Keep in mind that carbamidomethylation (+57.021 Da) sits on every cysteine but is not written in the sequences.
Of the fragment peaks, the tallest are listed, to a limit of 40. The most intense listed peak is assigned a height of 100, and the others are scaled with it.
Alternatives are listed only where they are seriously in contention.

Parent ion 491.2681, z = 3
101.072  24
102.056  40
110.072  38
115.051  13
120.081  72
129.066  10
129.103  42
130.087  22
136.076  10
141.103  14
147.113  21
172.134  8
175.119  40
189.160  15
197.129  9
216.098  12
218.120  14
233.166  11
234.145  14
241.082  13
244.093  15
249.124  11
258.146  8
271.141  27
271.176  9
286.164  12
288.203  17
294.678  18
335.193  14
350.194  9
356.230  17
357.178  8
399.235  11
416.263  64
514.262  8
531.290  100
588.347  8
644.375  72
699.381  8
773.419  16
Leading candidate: LK(+114.04)TNQEIDQLR
P(correct): 99%
Modifications: a diglycine remnant of ubiquitin on K2 | Precursor mass error: +2.3 ppm | Bond coverage: 8 of 10 | Observed mass: 1470.782 Da | Residues whose order the peaks leave open: L1-K2, T3-N4
Ions assigned:
101.072  24 = immonium Q
102.056  40 = immonium E
110.072  38 = unknown
115.051  13 = unknown
120.081  72 = unknown
129.066  10 = unknown
129.103  42 = unknown
130.087  22 = unknown
136.076  10 = unknown
141.103  14 = unknown
147.113  21 = unknown
172.134  8 = unknown
175.119  40 = y1
189.160  15 = unknown
197.129  9 = unknown
216.098  12 = internal TN
218.120  14 = unknown
233.166  11 = unknown
234.145  14 = unknown
241.082  13 = unknown
244.093  15 = internal DQ
249.124  11 = unknown
258.146  8 = unknown
271.141  27 = unknown
271.176  9 = y2-NH3
286.164  12 = b4++
288.203  17 = y2
294.678  18 = unknown
335.193  14 = unknown
350.194  9 = b5++
356.230  17 = b2
357.178  8 = internal IDQ
399.235  11 = y3-NH3
416.263  64 = y3
514.262  8 = y4-NH3
531.290  100 = y4
588.347  8 = unknown
644.375  72 = y5
699.381  8 = b5
773.419  16 = y6

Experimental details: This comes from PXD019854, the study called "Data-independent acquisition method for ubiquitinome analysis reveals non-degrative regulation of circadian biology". Sample species: Homo sapiens. Digestion: trypsin. Measured on Q Exactive (HCD).